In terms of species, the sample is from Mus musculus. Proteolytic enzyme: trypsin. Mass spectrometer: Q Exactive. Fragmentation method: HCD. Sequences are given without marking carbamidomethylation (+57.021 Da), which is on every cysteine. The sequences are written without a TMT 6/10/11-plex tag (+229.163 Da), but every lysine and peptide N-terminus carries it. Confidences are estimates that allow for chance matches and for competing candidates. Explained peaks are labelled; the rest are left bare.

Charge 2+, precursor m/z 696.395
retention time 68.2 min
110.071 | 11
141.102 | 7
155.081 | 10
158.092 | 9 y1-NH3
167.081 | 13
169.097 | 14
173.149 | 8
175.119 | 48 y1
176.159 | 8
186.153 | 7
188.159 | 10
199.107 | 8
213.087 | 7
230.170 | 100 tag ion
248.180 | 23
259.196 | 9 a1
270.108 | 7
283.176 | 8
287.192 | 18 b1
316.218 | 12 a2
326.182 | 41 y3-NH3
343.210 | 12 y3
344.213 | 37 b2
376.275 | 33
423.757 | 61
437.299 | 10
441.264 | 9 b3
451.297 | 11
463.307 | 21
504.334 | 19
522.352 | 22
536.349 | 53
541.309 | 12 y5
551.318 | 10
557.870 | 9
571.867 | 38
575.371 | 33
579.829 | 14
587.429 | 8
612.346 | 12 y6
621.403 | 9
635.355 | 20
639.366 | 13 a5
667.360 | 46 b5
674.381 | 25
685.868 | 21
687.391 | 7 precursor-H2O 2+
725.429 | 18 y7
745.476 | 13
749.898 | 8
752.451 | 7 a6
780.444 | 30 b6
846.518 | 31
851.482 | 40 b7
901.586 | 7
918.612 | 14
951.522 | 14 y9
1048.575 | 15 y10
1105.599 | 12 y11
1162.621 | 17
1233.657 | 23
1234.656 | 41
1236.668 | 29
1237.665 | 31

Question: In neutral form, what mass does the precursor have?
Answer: (m/z − 1.00728) × 2 = 1390.775 Da.

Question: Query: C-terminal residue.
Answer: Arginine, symbol R.

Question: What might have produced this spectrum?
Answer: GGPPELAPTPAR
Reliability: 99%